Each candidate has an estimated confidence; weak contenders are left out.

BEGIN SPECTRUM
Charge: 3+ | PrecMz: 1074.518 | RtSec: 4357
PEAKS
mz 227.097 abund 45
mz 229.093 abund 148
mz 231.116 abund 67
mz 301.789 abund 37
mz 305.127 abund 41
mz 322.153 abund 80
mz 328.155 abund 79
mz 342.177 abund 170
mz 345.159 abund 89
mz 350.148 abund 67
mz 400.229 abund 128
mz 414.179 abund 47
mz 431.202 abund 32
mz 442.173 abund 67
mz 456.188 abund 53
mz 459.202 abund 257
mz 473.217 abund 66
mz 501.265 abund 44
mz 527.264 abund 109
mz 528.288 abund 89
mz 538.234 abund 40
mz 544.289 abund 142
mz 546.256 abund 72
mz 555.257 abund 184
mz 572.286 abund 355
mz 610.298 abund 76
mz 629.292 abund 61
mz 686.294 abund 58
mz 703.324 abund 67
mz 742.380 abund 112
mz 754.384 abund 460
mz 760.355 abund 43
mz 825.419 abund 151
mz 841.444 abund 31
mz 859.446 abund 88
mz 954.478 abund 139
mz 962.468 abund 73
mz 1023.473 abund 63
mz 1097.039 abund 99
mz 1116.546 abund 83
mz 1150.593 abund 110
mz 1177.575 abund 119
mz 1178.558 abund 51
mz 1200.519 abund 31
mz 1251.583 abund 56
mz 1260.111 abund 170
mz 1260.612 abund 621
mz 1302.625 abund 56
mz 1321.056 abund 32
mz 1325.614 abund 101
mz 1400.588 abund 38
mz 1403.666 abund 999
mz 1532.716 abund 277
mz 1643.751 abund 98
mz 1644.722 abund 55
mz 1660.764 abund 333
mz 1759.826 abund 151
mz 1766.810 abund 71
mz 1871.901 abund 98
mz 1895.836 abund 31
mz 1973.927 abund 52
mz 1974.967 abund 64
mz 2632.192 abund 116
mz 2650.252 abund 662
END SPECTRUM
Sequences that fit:
1. MVNNIMPTEFATLVQEPEGGTHAPEGAPQR 0.99
Modifications: none | Calculated monoisotopic mass: 3220.5281 Da | Share of listed intensity explained: 63% | Cleavages seen: 14 of 29 | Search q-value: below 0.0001 | Protein match: Uncharacterized protein (SMACR_08539, A0A8S9A026)
Annotated peaks: 229.093 = NN internal, 231.116 = b2+, 342.177 = NNI internal, 345.159 = b3+, 400.229 = y3+, 442.173 = b4-NH3+, 459.202 = b4+, 473.217 = NNIM internal, 528.288 = y5+, 544.289 = a5+, 546.256 = PTEFA internal, 555.257 = b5-NH3+, 572.286 = b5+, 686.294 = b6-NH3+, 703.324 = b6+, 754.384 = y7+, 825.419 = y8+, 1177.575 = y12+, 1260.111 = y24++, 1403.666 = y14+, 1532.716 = y15+, 1643.751 = y16-NH3+, 1660.764 = y16+, 1759.826 = y17+, 2650.252 = y25+

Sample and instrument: The sample was sourced from Sordaria macrospora. Sample details: strain: R19027 (wild type); genotype: wild type; genome: PRJNA391581; material: mycelium; time: 7 days; medium: BMM liquid medium; method: trypsin digestion, pH 8. The sample was digested using trypsin.